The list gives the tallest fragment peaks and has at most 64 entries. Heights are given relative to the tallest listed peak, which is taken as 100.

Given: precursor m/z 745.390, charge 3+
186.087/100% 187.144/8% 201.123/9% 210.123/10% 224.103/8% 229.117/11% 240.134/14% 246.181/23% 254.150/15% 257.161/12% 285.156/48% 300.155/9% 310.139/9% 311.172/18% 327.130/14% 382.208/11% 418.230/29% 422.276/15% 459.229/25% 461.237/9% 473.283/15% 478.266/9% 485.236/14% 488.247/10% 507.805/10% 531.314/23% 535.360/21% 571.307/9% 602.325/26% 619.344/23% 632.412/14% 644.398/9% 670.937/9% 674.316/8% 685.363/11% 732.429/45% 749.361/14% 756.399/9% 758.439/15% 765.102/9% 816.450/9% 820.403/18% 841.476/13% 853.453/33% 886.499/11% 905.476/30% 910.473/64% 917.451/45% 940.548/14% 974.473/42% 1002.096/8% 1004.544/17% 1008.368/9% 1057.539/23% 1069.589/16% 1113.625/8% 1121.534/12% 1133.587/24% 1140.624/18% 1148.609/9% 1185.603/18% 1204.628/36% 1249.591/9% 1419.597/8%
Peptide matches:
1) YDKVLIPGVGAFGPAM[Oxidation]EALNR (confidence 99%)
Formula: C101H160N26O29S
Bonds covered: 11 of 20
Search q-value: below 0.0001
Source protein: Imidazole glycerol phosphate synthase subunit HisH (hisH, Q8KF56)
Residues: 38-58
Organism: Chlorobaculum tepidum
Neutral mass: 2233.148 Da
Order taken from the database: Y1-L5, P7-G8, G10-A11, A18-R21
Fragment assignments: y4 473.283, y5 602.325, y6 749.361, y7 820.403, y8 917.451, y8^2+ 459.229, y9 974.473, y10 1121.534, y12 1249.591, b5 619.344, b6 732.429, b8 886.499, b11 1113.625, y6-64 685.363, y7-64 756.399, y8-64 853.453, y9-64 910.473, y10-64 1057.539, y12-64 1185.603, b4-18 488.247, PGV internal 254.150, PGVG internal 311.172, PGVGA internal 382.208
Apparently also in the isolation window: ANVAEVM[Oxidation]NIIGDVK, charge 2, m/z 744.89; its peaks: b2 186.087, y2 246.181, b3 285.156, y4 418.230, b5 485.236, y5 531.314, y6 644.398, y7 758.439, y8 905.476, y9 1004.544, y10 1133.587, y11 1204.628

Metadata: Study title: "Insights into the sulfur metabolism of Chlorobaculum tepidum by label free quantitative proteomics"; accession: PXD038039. Material from Chlorobaculum tepidum TLS was analysed. Recorded for this sample: material: whole cell lysate; time: 40 hours post incubation. Protease used: trypsin. Fragmentation technique: HCD.